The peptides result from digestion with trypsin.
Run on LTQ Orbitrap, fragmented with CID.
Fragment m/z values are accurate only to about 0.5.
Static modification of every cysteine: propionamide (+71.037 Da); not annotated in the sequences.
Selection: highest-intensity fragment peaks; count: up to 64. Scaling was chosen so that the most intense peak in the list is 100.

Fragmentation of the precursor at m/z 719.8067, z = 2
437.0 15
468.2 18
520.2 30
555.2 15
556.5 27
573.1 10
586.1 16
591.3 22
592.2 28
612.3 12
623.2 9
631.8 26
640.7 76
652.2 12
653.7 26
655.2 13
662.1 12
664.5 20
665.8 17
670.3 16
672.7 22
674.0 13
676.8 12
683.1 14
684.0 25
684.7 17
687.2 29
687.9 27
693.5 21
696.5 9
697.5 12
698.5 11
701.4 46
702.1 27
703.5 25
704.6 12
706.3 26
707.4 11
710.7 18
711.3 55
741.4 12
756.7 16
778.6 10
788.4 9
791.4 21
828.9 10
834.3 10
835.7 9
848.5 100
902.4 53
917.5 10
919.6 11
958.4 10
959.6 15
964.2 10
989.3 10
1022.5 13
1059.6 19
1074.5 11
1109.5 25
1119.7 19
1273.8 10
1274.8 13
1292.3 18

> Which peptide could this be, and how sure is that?
ASGNSCGPCGTSQK
Reliability: 99%
Other candidates: none

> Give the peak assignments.
ion	m/z
y5+	520.2
y7+	791.4
y8+	848.5
y9+	1022.5
y10+	1109.5
y11++	612.3
y12++	640.7
b6+	591.3
b6-H2O+	573.1
b9-NH3+	902.4
b10-H2O+	958.4

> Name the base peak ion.
That peak, m/z 848.5, is y8+: the last 8 residues (GPCGTSQK), charge 1+.